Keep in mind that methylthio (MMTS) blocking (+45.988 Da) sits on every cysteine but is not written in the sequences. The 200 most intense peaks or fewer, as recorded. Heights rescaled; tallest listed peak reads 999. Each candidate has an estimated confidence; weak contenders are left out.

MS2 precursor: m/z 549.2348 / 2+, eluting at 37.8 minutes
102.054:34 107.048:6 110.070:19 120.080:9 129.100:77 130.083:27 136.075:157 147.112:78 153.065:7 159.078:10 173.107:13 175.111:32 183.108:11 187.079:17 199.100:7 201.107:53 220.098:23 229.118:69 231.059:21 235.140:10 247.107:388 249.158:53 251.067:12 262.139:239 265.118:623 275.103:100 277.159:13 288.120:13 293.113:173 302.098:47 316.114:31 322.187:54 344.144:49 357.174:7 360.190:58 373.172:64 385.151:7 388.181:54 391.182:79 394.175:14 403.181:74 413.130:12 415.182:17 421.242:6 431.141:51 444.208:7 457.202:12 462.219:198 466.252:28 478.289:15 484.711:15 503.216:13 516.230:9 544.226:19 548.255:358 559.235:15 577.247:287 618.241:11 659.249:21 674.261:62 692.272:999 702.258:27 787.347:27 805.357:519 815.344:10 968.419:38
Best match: EYIDDAEDK
Conf.: 99%
Other possibilities: n/a
Calculated mass: 1096.4560 Da; Share of listed intensity explained: 73%; Cleavages seen: 8 of 8; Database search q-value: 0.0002; Species: Heligmosomoides polygyrus; Observed mass: 1096.455 Da
Interpreted peaks:
a1 102.054
immonium Y 136.075
y1 147.112
int(ID) 229.118
int(DD) 231.059
y2 262.139
a2 265.118
b2-H2O 275.103
b2 293.113
int(DDA) 302.098
int(DAE) 316.114
int(IDD) 344.144
y3-H2O 373.172
y3 391.182
y7-H2O++ 394.175
y7++ 403.181
int(IDDA) 415.182
int(DDAE) 431.141
y4-H2O 444.208
y4 462.219
y8++ 484.711
b4-H2O 503.216
y5-H2O 559.235
y5 577.247
b5-H2O 618.241
y6-H2O 674.261
y6 692.272
y7-H2O 787.347
y7 805.357
y8 968.419

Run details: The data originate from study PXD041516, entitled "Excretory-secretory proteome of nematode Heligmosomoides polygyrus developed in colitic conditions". Biological source: Heligmosomoides polygyrus bakeri. Sample details: material: excretory-secretory products; time: L4 stage (6 days post infection). Proteins were proteolysed with trypsin. Which instrument? LTQ Orbitrap Elite.